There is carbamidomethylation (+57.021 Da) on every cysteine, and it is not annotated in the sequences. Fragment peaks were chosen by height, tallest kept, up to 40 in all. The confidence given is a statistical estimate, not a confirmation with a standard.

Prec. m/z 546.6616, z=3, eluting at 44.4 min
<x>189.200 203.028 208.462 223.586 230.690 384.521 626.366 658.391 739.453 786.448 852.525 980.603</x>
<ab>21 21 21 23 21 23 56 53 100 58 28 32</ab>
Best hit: RLDQLLIQIAEIGR
How sure: high, 90%
Other possibilities: none found
Modifications: none
Formula: C72H128N22O21
Theoretical neutral mass: 1636.9624 Da
Error: +0.3 ppm
Intensity explained: 72%
Backbone bonds with an ion: 4 of 13
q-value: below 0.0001
Source protein: N-carbamoyl-L-amino acid hydrolase (amaB, A0A0D8FXD8)
Measured neutral mass: 1636.963 Da
Interpreted peaks: {"626.366": "b5", "658.391": "y6", "739.453": "b6", "786.448": "y7", "852.525": "b7", "980.603": "b8"}

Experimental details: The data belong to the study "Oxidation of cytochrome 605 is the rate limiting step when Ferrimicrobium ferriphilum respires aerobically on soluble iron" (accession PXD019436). The material is from Ferrimicrobium acidiphilum DSM 19497. Experimental condition: strain: DSM 19497; material: cells. Digestion protease: trypsin. Spectra were recorded on Orbitrap Fusion using HCD fragmentation.